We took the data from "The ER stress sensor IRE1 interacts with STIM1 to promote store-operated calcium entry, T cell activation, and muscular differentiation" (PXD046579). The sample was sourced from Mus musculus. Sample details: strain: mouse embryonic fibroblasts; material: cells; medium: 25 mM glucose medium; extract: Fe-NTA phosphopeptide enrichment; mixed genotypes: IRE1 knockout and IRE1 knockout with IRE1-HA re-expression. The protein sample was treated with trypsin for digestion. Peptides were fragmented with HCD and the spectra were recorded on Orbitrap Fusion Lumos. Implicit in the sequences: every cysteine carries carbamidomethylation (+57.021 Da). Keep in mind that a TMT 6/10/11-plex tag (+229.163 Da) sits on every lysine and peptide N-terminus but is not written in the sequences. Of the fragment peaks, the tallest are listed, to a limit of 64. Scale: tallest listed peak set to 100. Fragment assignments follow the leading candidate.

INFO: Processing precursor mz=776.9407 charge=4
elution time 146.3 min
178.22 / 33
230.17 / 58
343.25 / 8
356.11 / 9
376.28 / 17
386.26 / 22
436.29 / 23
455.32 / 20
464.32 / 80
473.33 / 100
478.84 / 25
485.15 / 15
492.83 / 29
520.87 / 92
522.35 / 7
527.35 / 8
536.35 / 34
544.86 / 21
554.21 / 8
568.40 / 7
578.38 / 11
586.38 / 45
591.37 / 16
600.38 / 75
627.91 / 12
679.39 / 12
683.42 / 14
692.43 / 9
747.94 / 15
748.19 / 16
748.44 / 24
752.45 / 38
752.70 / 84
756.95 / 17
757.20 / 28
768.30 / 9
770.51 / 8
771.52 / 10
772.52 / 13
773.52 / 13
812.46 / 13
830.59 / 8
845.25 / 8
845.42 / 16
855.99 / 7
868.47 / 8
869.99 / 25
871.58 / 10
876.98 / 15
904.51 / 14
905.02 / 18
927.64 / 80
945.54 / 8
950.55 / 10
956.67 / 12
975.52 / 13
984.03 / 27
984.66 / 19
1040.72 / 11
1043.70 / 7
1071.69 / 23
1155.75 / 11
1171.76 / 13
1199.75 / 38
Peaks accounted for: {"473.33": "y2", "520.87": "y5^2", "752.70": "parent-H3PO4^4 isotope", "464.32": "y4^2", "927.64": "y4", "600.38": "b7^2", "230.17": "intact tag", "752.45": "parent-H3PO4^4", "1199.75": "b7", "536.35": "b6^2", "492.83": "b5^2", "984.03": "b14-H3PO4^2", "748.44": "y9-NH3^2", "436.29": "b4^2", "1071.69": "b6", "455.32": "y2-H2O", "984.66": "b5", "905.02": "y12-H3PO4^2 isotope", "376.28": "y1", "756.95": "y9^2", "591.37": "b7-H2O^2", "876.98": "b12-H3PO4^2", "747.94": "b10-H3PO4^2", "904.51": "y12-H3PO4^2", "683.42": "b9-H3PO4^2", "812.46": "b11-H3PO4^2", "1171.76": "a7", "627.91": "y7^2", "956.67": "a5", "1040.72": "y5", "1155.75": "y6", "578.38": "y6^2", "871.58": "b4", "692.43": "y8^2", "830.59": "y3", "343.25": "b1", "527.35": "b6-H2O^2", "1043.70": "a6", "855.99": "y11-H3PO4^2", "568.40": "int IPK"}
Likeliest peptide: LKNGLSQPS[Phospho]EEEVDIPKPK
ID confidence: high
Modifications: phosphorylation on S9 | Calculated mass: 3103.7342 Da | Source protein: Nucleolar RNA helicase 2 (Ddx21, Q9JIK5) | Position in protein: 184-202 | Organism: Mus musculus